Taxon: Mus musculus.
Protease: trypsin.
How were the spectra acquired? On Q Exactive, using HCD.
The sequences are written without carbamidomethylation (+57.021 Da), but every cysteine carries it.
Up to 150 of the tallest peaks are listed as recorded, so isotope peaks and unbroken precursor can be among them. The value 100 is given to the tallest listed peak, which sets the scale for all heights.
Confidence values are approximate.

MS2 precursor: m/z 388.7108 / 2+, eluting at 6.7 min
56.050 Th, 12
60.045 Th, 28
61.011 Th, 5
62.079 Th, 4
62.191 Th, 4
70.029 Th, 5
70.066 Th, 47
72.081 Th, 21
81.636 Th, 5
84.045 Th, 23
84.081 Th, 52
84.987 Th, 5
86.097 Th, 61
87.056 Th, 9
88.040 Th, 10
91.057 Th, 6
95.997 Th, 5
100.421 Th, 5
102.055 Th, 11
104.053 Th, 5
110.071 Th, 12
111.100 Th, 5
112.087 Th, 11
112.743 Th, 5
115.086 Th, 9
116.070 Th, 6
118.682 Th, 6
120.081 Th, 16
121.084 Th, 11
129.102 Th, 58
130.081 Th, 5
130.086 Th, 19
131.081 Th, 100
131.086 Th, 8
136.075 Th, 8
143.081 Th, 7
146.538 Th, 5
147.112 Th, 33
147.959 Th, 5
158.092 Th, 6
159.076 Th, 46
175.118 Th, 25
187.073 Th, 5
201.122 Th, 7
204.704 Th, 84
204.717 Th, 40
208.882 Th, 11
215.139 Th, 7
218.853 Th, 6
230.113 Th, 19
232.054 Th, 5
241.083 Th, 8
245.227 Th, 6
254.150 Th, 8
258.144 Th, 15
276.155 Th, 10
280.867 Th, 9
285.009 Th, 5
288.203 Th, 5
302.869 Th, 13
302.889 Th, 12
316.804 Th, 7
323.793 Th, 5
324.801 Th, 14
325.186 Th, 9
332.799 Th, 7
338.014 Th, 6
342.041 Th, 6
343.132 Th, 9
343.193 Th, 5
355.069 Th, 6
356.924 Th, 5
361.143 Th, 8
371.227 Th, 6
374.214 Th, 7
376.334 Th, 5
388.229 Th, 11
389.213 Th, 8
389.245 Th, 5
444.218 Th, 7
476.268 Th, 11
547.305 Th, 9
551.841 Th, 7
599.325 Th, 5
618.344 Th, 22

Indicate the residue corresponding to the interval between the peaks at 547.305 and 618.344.
The distance between the peaks is 71.039, which fits the residue mass of alanine (A), 71.037.

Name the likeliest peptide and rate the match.
SAAASLEK (very likely)

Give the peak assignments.
m/z 147.11: y1
m/z 276.16: y2
m/z 476.27: y4
m/z 547.31: y5
m/z 618.34: y6
m/z 159.08: b2
m/z 230.11: b3
m/z 129.10: y1-H2O
m/z 130.09: y1-NH3
m/z 258.14: y2-H2O
m/z 371.23: y3-H2O
m/z 60.05: a1
m/z 131.08: a2
m/z 84.05: immonium E-H2O
m/z 84.08: immonium K-NH3
m/z 86.10: immonium L/I
m/z 102.06: immonium E

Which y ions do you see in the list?
y1, y2, y4, y5 and y6.

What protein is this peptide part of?
Titin (Ttn, A2ASS6), residues 34800 to 34807.

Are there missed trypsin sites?
Zero missed sites.

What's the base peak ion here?
You are looking at a2 at m/z 131.081, which corresponds to the first 2 residues (SA), charge 1+, minus CO.